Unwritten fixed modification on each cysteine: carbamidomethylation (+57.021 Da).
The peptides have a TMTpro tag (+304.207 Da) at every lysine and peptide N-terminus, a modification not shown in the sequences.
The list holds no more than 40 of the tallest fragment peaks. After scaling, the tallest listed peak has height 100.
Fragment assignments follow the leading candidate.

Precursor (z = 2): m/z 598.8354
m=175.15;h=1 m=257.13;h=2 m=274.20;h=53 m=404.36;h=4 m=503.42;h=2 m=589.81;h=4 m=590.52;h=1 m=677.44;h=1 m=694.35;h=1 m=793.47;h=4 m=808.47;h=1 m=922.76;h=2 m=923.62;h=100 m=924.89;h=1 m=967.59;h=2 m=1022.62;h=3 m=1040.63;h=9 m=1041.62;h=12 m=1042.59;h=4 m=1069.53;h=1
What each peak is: 175.15 is y1 +R, 274.20 is y2 +V, 694.35 is y6, 793.47 is y7 +V, 404.36 is b1 +V, 503.42 is b2 +V, 808.47 is b5 +SSM, 923.62 is b6 +D, 1022.62 is b7 +V, 257.13 is y2-NH3, 589.81 is parent-H2O++
Best candidate: VVSSMDVR
Estimated probability: 99%
Chemical formula: C44[13C]7H90N12[15N]2O16S
Theoretical neutral mass: 1195.6555 Da
Precursor error: +0.6 ppm
Backbone bonds with an ion: 5 of 7
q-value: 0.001
Observed mass: 1195.656 Da

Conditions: Organism(s): Streptomyces venezuelae. The enzyme used for digestion was trypsin. Note that the data were acquired on Orbitrap Eclipse with CID fragmentation. MS2 resolution: low (0.5 m/z tolerance).